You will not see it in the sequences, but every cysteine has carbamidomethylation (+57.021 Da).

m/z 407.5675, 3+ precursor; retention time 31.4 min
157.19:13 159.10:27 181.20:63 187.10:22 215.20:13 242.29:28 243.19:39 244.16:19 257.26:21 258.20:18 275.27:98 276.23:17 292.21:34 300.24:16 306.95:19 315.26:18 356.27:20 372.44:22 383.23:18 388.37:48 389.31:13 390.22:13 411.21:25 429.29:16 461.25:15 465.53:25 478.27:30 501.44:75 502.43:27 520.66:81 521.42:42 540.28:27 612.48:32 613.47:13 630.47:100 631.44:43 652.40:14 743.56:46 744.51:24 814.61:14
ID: YQDALELIKK (confidence 99%)
Mods: none; Matched intensity: 52%; Bond coverage: 7 of 9; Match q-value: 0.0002; Measured neutral mass: 1219.681 Da; Residues whose order the peaks leave open: Y1-Q2
Fragment matches: y5 at 630.47, y2 at 275.27, y4 at 501.44, y3 at 388.37, y6 at 743.56, y5 13C at 631.44, b2 at 292.21, b4 at 478.27, y4 13C at 502.43, y8++ at 465.53, y6 13C at 744.51, y6++ at 372.44, y2-H2O at 257.26, y5-H2O++ at 306.95, b4-NH3 at 461.25, y7 at 814.61, y3 13C at 389.31

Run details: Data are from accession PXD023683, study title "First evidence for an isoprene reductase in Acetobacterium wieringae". Proteins were cut into peptides with trypsin. Precursors were fragmented using HCD; instrument: Orbitrap Fusion Lumos. Fragment m/z values are accurate only to about 0.5.